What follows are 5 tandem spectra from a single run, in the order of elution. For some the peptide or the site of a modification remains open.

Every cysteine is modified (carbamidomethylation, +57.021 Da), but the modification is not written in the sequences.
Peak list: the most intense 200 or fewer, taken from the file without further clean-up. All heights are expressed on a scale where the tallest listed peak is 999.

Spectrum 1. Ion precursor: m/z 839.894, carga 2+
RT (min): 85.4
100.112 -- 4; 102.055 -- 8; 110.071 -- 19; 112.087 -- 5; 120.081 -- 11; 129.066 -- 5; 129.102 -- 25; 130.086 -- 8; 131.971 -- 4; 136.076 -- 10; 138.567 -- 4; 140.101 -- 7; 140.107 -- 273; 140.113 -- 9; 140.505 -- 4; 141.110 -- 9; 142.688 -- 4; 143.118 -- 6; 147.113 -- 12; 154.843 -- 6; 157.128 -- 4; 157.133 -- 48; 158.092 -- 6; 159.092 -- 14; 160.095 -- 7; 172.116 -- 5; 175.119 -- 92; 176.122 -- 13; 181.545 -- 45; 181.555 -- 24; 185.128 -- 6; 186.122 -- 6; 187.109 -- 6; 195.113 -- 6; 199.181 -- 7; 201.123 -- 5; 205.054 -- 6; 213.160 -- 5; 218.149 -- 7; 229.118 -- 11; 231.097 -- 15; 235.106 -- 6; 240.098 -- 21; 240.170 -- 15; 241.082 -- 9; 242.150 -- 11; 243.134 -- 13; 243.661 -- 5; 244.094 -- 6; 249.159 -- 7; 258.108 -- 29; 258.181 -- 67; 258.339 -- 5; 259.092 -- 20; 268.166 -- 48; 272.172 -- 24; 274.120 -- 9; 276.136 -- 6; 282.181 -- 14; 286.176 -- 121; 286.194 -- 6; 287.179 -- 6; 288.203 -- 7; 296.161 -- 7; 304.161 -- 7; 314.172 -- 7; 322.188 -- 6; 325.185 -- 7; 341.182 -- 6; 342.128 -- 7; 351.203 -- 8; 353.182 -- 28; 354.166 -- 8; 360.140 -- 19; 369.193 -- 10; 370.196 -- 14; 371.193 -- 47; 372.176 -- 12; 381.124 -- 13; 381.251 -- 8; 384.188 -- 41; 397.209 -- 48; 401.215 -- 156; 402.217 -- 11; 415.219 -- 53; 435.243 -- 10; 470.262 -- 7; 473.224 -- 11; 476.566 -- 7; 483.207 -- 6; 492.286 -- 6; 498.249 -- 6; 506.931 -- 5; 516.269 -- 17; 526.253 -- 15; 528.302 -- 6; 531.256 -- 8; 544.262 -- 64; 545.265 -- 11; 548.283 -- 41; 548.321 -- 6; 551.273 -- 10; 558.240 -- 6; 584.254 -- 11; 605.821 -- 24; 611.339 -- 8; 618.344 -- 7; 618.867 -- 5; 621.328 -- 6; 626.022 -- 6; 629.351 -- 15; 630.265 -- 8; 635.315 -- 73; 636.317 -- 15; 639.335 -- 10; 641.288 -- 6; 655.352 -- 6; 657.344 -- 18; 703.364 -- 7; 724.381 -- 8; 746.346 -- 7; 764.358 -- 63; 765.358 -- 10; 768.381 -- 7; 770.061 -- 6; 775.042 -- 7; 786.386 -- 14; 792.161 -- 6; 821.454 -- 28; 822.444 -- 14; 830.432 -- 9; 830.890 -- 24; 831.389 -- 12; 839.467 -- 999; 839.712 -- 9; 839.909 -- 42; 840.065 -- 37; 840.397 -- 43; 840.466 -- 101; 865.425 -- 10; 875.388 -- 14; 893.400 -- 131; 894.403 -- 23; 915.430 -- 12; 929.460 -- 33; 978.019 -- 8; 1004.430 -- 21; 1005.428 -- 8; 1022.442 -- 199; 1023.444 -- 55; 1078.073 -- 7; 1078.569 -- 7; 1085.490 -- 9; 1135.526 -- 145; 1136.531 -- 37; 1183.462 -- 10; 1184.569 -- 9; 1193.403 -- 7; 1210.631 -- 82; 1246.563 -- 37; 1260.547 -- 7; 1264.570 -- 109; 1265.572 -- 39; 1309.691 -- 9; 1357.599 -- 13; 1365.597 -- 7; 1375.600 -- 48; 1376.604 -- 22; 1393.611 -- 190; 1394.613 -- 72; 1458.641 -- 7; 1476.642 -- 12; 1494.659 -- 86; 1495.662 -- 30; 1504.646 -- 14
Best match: K[Propionyl]TEELEEESFPER (0.90)
Cleavages seen: 12 of 12; Stretches of unproven order: none
Annotation:
- imm E, 102.055
- imm R-NH3, 112.087
- imm F, 120.081
- a1, 157.133
- y1-NH3, 158.092
- y1, 175.119
- y1 M+1, 176.122
- internal TE, 231.097
- internal SF, 235.106
- internal EE-H2O, 241.082
- internal EL, 243.134
- a2, 258.181
- internal EE, 259.092
- b2-H2O, 268.166
- b2, 286.176
- b2 M+1, 287.179
- y2, 304.161
- internal TEE-H2O, 342.128
- internal EEL-H2O, 354.166
- internal TEE, 360.140
- internal EEL, 372.176
- y3-NH3, 384.188
- b3-H2O, 397.209
- y3, 401.215
- y3 M+1, 402.217
- b3, 415.219
- internal TEEL, 473.224
- a4, 516.269
- b4-H2O, 526.253
- y4-NH3, 531.256
- b4, 544.262
- b4 M+1, 545.265
- y4, 548.283
- a5, 629.351
- y5, 635.315
- y5 M+1, 636.317
- b5-H2O, 639.335
- b5, 657.344
- y6-H2O, 746.346
- y6, 764.358
- y6 M+1, 765.358
- b6-H2O, 768.381
- b6, 786.386
- p-H2O++, 830.890
- p-H2O++ M+1, 831.389
- y7-H2O, 875.388
- y7, 893.400
- y7 M+1, 894.403
- b7, 915.430
- y8-H2O, 1004.430
- y8-H2O M+1, 1005.428
- y8, 1022.442
- y8 M+1, 1023.444
- y9, 1135.526
- y9 M+1, 1136.531
- y10-H2O, 1246.563
- y10, 1264.570
- y10 M+1, 1265.572
- y11, 1393.611
- y11 M+1, 1394.613
- y12-H2O, 1476.642
- y12, 1494.659
- y12 M+1, 1495.662

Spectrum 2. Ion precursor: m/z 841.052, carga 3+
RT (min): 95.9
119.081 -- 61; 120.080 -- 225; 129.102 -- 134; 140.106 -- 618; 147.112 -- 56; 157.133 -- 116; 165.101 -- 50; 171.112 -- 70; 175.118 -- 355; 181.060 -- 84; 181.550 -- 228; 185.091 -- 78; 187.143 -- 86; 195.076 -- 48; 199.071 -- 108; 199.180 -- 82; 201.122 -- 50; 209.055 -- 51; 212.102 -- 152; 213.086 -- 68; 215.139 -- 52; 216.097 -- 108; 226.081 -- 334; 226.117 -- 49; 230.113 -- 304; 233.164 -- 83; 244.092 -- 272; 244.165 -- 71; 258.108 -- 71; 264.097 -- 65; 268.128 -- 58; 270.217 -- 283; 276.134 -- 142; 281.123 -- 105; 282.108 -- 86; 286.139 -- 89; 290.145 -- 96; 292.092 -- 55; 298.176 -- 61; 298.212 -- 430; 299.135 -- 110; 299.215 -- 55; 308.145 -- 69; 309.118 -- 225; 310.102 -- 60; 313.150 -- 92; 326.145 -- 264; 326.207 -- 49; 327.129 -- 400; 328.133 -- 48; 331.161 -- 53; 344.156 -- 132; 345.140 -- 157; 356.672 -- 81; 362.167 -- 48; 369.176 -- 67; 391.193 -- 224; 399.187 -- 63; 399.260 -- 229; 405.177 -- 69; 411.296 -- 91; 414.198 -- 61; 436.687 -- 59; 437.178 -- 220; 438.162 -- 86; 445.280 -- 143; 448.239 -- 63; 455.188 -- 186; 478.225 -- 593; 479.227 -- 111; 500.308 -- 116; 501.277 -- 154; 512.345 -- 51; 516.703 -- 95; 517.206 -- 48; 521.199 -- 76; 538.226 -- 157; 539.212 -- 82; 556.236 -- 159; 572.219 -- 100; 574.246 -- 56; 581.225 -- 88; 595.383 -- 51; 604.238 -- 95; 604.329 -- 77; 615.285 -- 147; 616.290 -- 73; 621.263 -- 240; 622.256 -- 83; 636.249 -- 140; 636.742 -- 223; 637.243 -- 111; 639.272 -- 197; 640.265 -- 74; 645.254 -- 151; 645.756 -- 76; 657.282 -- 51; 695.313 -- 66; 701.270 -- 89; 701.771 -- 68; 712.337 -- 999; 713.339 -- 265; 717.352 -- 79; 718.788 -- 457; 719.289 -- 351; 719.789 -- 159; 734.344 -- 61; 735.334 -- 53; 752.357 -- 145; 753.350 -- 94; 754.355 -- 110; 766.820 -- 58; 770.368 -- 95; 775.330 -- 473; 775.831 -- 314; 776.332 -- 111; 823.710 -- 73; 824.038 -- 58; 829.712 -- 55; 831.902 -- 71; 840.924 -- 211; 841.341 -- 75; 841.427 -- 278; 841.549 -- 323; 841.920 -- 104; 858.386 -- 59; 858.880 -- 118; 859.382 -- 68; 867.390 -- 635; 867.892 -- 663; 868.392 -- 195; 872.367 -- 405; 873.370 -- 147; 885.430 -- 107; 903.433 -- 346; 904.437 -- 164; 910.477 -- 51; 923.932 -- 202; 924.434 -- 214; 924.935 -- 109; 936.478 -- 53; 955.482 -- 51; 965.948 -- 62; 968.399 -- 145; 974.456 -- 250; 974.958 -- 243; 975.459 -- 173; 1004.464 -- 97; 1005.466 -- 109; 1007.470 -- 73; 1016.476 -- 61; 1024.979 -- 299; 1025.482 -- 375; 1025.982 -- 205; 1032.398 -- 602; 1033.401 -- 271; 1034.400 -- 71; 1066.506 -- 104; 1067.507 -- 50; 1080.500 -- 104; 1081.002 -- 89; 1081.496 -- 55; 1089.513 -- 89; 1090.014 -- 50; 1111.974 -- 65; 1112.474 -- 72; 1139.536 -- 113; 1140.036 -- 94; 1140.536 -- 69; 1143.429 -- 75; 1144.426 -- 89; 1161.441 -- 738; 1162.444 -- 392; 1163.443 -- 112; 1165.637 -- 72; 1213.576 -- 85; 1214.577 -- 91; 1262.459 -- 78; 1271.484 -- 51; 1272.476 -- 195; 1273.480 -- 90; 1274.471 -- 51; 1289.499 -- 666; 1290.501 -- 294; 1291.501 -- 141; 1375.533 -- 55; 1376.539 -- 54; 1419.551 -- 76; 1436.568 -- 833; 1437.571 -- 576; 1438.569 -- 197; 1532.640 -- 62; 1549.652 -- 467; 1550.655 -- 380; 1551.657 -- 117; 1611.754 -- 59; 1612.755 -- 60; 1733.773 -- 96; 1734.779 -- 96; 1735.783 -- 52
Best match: ENTQTTIK[Propionyl]LFQECCPHSTDR (0.90)
Cleavages seen: 18 of 19; Stretches of unproven order: E1-N2
Annotation:
- imm F, 120.080
- y1, 175.118
- internal TI-CO, 187.143
- internal TQ-H2O, 212.102
- internal TI, 215.139
- a2, 216.097
- b2-H2O, 226.081
- internal TQ, 230.113
- b2, 244.092
- internal QE, 258.108
- internal IK[Propionyl]-CO, 270.217
- internal FQ, 276.134
- y2, 290.145
- internal IK[Propionyl], 298.212
- internal IK[Propionyl] M+1, 299.215
- y5++, 308.145
- internal TQT-H2O, 313.150
- internal HST, 326.145
- b3-H2O, 327.129
- b3-H2O M+1, 328.133
- internal TQT, 331.161
- internal NTQ, 344.156
- b3, 345.140
- y6++, 356.672
- y3, 391.193
- internal TIK[Propionyl], 399.260
- internal FQE, 405.177
- internal IK[Propionyl]L, 411.296
- y7++, 436.687
- internal K[Propionyl]LF, 445.280
- b4-H2O, 455.188
- y4, 478.225
- y4 M+1, 479.227
- internal TTIK[Propionyl], 500.308
- internal TIK[Propionyl]L, 512.345
- y8++, 516.703
- y8++ M+1, 517.206
- internal PHSTD, 538.226
- b5-H2O, 556.236
- y9-H2O++, 572.219
- b5, 574.246
- y9++, 581.225
- y5, 615.285
- y5 M+1, 616.290
- y10-H2O++, 636.249
- y10-NH3++, 636.742
- y10-NH3++ M+1, 637.243
- y10++, 645.254
- y10++ M+1, 645.756
- b6-H2O, 657.282
- y6-NH3, 695.313
- y6, 712.337
- y6 M+1, 713.339
- y11++, 718.788
- y11++ M+1, 719.289
- y11++ M+2, 719.789
- y12-NH3++, 766.820
- b7-H2O, 770.368
- y12++, 775.330
- y12++ M+1, 775.831
- y12++ M+2, 776.332
- y13-H2O++, 858.386
- y13-NH3++, 858.880
- y13-NH3++ M+1, 859.382
- y13++, 867.390
- y13++ M+1, 867.892
- y13++ M+2, 868.392
- y7, 872.367
- y7 M+1, 873.370
- y14++, 923.932
- y14++ M+1, 924.434
- y14++ M+2, 924.935
- b8-NH3, 955.482
- y15-NH3++, 965.948
- y15++, 974.456
- y15++ M+1, 974.958
- y15++ M+2, 975.459
- y16-NH3++, 1016.476
- y16++, 1024.979
- y16++ M+1, 1025.482
- y16++ M+2, 1025.982
- y8, 1032.398
- y8 M+1, 1033.401
- y8 M+2, 1034.400
- y17-NH3++, 1080.500
- y17-NH3++ M+1, 1081.002
- y17-NH3++ M+2, 1081.496
- y18++, 1139.536
- y18++ M+1, 1140.036
- y18++ M+2, 1140.536
- y9-H2O, 1143.429
- y9-H2O M+1, 1144.426
- y9, 1161.441
- y9 M+1, 1162.444
- y9 M+2, 1163.443
- y10-H2O, 1271.484
- y10-NH3, 1272.476
- y10-NH3 M+1, 1273.480
- y10, 1289.499
- y10 M+1, 1290.501
- y10 M+2, 1291.501
- y11-NH3, 1419.551
- y11, 1436.568
- y11 M+1, 1437.571
- y11 M+2, 1438.569
- y12, 1549.652
- y12 M+1, 1550.655
- y12 M+2, 1551.657
- y13, 1733.773
- y13 M+1, 1734.779
- y13 M+2, 1735.783

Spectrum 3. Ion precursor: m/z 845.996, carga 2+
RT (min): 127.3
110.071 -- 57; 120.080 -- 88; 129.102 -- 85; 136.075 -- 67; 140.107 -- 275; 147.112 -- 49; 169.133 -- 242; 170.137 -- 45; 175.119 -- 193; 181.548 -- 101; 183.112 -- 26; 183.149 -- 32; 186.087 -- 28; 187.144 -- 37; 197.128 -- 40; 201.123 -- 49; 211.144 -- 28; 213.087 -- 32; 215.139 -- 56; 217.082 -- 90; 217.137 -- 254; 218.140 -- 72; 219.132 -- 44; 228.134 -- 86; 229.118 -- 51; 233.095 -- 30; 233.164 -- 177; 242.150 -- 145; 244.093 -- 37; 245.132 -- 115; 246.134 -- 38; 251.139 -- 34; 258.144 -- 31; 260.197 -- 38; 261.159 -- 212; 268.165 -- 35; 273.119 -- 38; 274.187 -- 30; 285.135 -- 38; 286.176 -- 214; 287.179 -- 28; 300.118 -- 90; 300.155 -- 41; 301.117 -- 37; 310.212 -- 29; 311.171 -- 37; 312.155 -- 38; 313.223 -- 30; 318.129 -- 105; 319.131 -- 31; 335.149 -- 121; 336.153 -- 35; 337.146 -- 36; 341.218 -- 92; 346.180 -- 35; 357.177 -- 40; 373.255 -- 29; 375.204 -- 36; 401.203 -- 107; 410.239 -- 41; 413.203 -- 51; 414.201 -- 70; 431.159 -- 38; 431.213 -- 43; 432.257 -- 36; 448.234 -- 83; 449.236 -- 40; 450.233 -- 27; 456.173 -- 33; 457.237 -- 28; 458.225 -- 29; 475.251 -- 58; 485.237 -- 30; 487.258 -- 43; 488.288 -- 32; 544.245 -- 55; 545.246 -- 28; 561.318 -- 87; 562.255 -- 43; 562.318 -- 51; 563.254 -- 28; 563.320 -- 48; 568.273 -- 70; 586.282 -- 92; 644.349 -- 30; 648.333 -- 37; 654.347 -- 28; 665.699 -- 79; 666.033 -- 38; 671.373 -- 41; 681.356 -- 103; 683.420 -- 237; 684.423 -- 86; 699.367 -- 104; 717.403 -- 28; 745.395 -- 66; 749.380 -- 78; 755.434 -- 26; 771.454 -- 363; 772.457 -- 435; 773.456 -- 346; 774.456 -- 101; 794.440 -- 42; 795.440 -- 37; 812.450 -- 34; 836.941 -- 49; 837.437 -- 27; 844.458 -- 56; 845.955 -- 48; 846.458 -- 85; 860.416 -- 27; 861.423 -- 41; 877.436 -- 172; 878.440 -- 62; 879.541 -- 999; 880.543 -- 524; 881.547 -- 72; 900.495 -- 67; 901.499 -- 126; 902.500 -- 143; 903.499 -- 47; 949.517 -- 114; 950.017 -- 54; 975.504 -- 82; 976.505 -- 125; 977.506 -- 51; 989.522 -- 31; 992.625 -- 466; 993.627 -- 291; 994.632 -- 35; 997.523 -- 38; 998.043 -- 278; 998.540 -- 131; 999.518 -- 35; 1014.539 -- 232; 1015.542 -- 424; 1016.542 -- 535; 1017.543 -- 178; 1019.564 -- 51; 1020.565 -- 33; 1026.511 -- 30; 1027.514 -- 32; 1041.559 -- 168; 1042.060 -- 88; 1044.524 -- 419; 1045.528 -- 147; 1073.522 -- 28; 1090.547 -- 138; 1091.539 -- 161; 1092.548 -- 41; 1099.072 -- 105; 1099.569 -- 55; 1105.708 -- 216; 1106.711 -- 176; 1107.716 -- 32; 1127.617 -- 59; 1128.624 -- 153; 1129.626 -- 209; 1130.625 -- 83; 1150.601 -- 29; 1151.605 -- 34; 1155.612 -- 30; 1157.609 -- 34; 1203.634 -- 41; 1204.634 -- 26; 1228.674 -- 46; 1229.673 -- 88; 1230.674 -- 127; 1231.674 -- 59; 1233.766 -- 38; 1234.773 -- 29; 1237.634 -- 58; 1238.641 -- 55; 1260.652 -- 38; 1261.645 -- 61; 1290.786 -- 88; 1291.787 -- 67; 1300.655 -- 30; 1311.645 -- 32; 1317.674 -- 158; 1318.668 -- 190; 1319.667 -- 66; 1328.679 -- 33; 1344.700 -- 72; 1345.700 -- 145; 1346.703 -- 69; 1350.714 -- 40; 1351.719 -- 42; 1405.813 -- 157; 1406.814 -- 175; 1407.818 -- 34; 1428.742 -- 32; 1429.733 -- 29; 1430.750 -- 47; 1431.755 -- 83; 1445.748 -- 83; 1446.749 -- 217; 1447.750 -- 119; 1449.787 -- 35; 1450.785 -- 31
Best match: TK[Propionyl]DGQILPVPNVVVR (0.90)
Cleavages seen: 10 of 14; Stretches of unproven order: T1-K2, P8-V9, P10-V12
Annotation:
- y1, 175.119
- b2-H2O, 268.165
- y2, 274.187
- b2, 286.176
- b2 M+1, 287.179
- internal DGQ, 301.117
- internal LPV, 310.212
- internal VPN, 311.171
- internal K[Propionyl]DG, 357.177
- y3, 373.255
- b3, 401.203
- internal VPNV, 410.239
- internal DGQI, 414.201
- b4, 458.225
- internal K[Propionyl]DGQ, 485.237
- b5-H2O, 568.273
- b5, 586.282
- a6, 671.373
- b6-H2O, 681.356
- y6, 683.420
- y6 M+1, 684.423
- b6, 699.367
- b7-H2O, 794.440
- b7-H2O M+1, 795.440
- b7, 812.450
- y8, 879.541
- y8 M+1, 880.543
- y8 M+2, 881.547
- y9, 992.625
- y9 M+1, 993.627
- y9 M+2, 994.632
- y10, 1105.708
- y10 M+1, 1106.711
- y10 M+2, 1107.716
- y11, 1233.766
- y11 M+1, 1234.773
- y12, 1290.786
- y12 M+1, 1291.787
- y13, 1405.813
- y13 M+1, 1406.814
- y13 M+2, 1407.818

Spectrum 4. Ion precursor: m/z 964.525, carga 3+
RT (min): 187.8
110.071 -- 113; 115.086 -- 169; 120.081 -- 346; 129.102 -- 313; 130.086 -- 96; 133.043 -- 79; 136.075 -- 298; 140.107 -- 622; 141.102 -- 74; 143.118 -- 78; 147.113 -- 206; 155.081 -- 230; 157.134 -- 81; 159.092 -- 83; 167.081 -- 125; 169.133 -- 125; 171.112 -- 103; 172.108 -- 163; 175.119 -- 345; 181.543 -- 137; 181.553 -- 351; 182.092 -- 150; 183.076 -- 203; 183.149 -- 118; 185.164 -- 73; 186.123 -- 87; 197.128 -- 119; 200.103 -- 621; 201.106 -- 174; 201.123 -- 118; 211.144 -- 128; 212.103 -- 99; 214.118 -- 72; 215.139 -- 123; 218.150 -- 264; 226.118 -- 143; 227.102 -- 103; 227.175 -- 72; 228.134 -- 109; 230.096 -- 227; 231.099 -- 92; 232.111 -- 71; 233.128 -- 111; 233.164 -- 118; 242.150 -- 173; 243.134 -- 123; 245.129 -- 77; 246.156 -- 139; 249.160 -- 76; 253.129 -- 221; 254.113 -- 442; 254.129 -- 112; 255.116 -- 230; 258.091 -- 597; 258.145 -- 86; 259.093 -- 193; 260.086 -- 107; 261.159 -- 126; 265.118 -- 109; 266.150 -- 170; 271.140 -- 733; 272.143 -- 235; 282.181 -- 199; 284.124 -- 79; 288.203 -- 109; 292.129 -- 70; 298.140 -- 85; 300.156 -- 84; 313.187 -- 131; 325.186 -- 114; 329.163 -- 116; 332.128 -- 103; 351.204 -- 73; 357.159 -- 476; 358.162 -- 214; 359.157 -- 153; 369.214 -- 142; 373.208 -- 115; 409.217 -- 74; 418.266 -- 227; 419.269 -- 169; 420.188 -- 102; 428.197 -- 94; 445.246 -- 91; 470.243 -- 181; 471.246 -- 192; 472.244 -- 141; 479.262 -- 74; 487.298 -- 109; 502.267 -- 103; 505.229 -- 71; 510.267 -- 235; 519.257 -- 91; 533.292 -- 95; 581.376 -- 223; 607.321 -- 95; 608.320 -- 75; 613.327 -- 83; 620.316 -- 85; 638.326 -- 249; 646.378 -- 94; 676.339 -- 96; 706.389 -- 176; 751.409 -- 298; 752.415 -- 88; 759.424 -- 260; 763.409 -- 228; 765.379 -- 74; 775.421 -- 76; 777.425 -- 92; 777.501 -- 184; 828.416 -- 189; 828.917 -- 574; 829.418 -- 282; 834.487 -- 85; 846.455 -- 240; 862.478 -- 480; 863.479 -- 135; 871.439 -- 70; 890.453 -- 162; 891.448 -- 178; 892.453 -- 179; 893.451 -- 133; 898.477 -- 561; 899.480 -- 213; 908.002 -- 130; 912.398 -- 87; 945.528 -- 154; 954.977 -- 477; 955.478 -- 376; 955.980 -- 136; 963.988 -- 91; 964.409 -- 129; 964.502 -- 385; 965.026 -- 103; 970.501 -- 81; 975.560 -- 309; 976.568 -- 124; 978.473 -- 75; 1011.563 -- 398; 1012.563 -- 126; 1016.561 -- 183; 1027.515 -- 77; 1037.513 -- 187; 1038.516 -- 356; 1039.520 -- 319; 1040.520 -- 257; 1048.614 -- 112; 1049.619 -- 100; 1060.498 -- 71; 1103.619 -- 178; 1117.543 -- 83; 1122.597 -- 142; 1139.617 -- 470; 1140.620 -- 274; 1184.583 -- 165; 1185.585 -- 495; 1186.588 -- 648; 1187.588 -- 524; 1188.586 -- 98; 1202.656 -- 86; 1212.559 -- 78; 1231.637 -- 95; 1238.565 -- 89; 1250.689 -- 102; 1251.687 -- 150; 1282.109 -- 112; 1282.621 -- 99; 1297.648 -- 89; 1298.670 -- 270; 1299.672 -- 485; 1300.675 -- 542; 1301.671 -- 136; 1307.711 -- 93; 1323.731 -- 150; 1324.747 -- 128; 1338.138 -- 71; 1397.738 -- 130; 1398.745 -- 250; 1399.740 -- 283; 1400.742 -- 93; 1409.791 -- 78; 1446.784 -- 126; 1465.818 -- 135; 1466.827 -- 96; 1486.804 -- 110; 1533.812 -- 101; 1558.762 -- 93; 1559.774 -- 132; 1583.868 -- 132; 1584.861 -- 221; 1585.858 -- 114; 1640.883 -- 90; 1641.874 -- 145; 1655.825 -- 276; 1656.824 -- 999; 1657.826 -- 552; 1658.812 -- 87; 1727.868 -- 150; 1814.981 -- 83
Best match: LLHDQVGVIQFGPYK[Propionyl]QLFLQTYAR with an M+1 precursor (0.90)
Cleavages seen: 21 of 23; Stretches of unproven order: H3-D4
Annotation:
- imm H, 110.071
- imm F, 120.081
- imm Y, 136.075
- y1, 175.119
- b2, 227.175
- y2, 246.156
- y3, 409.217
- internal PYK[Propionyl], 445.246
- b4, 479.262
- internal GPYK[Propionyl], 502.267
- y4, 510.267
- b5, 607.321
- b5 M+1, 608.320
- y5-H2O, 620.316
- y5, 638.326
- b6, 706.389
- y6, 751.409
- y6 M+1, 752.415
- b7, 763.409
- a8, 834.487
- b8, 862.478
- b8 M+1, 863.479
- y7, 898.477
- y7 M+1, 899.480
- b9, 975.560
- b9 M+1, 976.568
- y8, 1011.563
- y8 M+1, 1012.563
- b10, 1103.619
- y9-NH3, 1122.597
- y9, 1139.617
- y9 M+1, 1140.620
- b11, 1250.689
- b11 M+1, 1251.687
- b12, 1307.711
- y10, 1323.731
- y11, 1486.804
- y12, 1583.868
- y12 M+1, 1584.861
- y12 M+2, 1585.858
- y13, 1640.883
- y13 M+1, 1641.874

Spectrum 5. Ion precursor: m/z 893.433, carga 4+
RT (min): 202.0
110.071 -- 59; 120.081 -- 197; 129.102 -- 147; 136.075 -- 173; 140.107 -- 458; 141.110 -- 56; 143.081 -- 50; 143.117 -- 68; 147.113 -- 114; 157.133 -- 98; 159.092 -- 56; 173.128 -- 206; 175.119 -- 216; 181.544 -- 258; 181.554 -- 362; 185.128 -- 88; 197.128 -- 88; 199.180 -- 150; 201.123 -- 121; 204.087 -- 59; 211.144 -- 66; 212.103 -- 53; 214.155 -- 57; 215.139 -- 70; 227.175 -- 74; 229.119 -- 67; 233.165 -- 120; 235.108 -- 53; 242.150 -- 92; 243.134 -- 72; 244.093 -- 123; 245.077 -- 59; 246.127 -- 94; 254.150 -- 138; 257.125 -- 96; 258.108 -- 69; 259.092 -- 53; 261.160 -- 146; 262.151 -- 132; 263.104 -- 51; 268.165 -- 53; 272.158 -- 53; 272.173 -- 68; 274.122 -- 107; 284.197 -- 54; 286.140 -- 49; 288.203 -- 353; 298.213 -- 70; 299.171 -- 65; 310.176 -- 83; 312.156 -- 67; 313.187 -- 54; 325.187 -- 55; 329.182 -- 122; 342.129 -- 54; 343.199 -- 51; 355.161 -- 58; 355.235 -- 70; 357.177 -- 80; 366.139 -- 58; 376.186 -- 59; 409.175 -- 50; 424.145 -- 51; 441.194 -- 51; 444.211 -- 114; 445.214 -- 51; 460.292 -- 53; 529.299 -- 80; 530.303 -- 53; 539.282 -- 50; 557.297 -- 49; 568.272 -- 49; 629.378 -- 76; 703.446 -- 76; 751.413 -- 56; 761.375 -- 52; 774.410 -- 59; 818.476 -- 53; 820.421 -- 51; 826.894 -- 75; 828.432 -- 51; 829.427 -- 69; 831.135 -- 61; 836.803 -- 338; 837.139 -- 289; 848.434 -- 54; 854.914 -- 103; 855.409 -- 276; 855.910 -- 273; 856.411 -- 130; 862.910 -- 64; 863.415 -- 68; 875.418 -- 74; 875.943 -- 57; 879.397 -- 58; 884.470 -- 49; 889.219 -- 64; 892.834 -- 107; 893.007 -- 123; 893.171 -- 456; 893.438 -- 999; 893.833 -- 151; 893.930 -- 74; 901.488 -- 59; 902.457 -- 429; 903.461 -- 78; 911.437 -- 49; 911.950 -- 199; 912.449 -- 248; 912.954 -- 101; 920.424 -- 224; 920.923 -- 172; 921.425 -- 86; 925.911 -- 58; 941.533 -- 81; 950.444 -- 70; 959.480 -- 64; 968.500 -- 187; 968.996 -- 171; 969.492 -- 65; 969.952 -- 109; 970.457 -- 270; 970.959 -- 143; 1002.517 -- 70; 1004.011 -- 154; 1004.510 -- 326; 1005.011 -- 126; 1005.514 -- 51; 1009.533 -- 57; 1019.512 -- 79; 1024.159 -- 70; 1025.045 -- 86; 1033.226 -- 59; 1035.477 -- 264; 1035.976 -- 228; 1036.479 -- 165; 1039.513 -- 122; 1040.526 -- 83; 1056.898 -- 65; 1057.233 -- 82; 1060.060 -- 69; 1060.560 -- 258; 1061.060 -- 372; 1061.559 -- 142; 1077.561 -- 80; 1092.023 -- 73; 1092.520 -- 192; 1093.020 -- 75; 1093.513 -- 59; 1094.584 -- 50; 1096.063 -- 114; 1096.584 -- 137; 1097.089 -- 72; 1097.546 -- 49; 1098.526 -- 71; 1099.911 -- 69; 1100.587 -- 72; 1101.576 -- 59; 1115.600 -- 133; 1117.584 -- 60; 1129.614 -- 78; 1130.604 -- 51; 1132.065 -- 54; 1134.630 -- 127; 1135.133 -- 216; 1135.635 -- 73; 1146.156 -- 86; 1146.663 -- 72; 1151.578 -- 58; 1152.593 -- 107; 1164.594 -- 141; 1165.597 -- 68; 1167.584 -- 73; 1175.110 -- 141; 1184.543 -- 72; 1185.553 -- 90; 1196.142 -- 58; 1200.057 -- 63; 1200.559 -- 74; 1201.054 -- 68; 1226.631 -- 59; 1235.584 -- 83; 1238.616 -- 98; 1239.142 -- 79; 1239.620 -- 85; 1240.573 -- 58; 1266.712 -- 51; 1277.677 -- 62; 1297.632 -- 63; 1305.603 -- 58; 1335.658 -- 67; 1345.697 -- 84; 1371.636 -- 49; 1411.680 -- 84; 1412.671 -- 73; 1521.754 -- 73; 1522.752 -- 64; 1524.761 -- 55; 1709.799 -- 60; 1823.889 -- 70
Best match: AANPVDFLSK[Propionyl]ASEIMVDDEELAQHPATTEDIR with an M+2 precursor (0.40)
Annotation:
- imm H, 110.071
- imm F, 120.081
- b2, 143.081
- y1, 175.119
- b3, 257.125
- y2, 288.203
- b6, 568.272
- b8, 828.432
- y15++, 862.910
- y15++ M+1, 863.415
- y8, 902.457
- y8 M+1, 903.461
- y16++, 920.424
- y16++ M+1, 920.923
- y16++ M+2, 921.425
- y17++, 969.952
- y17++ M+1, 970.457
- y17++ M+2, 970.959
- y18++, 1035.477
- y18++ M+1, 1035.976
- y18++ M+2, 1036.479
- y9, 1039.513
- y19++, 1092.023
- y19++ M+1, 1092.520
- y19++ M+2, 1093.020
- y19++ M+3, 1093.513
- b11-H2O, 1152.593
- y10, 1167.584
- y21++, 1200.057
- y21++ M+1, 1200.559
- y21++ M+2, 1201.054
- y22++, 1235.584
- y11, 1238.616
- y11 M+1, 1239.620

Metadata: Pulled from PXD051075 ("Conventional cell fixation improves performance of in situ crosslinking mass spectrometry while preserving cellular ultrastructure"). The study's record names Escherichia coli and Homo sapiens. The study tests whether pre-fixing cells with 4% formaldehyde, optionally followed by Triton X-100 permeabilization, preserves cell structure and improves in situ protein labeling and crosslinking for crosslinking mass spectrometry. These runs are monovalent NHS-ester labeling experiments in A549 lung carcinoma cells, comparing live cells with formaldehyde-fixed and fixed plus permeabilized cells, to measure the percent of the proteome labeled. Digest: trypsin. Recorded with HCD fragmentation (instrument: Orbitrap Eclipse).